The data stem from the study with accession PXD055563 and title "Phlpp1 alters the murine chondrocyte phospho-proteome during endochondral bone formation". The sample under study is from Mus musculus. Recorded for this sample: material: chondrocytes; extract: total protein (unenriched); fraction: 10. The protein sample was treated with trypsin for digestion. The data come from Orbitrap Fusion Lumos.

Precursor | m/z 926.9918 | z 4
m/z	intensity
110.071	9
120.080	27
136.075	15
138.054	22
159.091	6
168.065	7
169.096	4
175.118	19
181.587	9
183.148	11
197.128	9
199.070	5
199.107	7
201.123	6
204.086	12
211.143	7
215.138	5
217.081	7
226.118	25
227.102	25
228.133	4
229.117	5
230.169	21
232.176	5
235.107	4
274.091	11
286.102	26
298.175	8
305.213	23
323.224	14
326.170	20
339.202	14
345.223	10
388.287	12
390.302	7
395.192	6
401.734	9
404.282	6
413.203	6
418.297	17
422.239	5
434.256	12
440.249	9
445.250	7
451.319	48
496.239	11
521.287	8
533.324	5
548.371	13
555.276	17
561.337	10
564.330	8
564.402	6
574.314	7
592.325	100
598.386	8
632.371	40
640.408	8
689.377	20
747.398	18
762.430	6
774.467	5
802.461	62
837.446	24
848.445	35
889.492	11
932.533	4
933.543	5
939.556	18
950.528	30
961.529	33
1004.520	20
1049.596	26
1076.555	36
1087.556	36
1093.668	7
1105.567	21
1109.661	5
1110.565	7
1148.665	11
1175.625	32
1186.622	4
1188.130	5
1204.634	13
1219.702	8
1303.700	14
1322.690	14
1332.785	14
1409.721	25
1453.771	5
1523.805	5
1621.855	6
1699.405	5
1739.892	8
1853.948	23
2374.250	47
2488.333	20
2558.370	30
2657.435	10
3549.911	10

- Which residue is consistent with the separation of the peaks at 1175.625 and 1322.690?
  Observed difference: 147.065. Matching residue: phenylalanine (F). Residue mass: 147.068.

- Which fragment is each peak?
  120.080	immonium F
169.096	AP internal
175.118	y1
183.148	PI-CO internal
197.128	VP internal
199.070	DT-H2O internal
199.107	PE-CO internal
201.123	IS internal
211.143	PI internal
215.138	LT internal
217.081	DT internal
226.118	PQ internal
227.102	PE internal
229.117	EV internal
235.107	SF internal
298.175	PIS internal
305.213	whole tag
326.170	VPE internal
339.202	PQL internal
345.223	y3
413.203	PISD internal
434.256	b1
440.249	PQLT internal
521.287	b2
555.276	PQLTD internal
564.330	a3
574.314	b3-H2O
592.325	b3
632.371	y6
689.377	b4
747.398	y7
774.467	a5
802.461	b5
848.445	y8
889.492	b6
961.529	y9
1004.520	b7
1076.555	y10
1087.556	b8-H2O
1105.567	b8
1175.625	y11
1186.622	b9-H2O
1204.634	b9
1303.700	b10
1322.690	y12
1409.721	y13

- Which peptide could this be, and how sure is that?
  [+304.2071]-ESAPISDTVVPEVPQLTDLSFVDITDSSIGLR
Assignment confidence: 0.99

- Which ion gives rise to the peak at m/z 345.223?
  m/z 345.223 is labelled y3, which refers to the last 3 residues (GLR), charge 1+.

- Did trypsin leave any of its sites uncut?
  None present.

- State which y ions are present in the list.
  y1, y3, y6, y7, y8, y9, y10, y11, y12 and y13.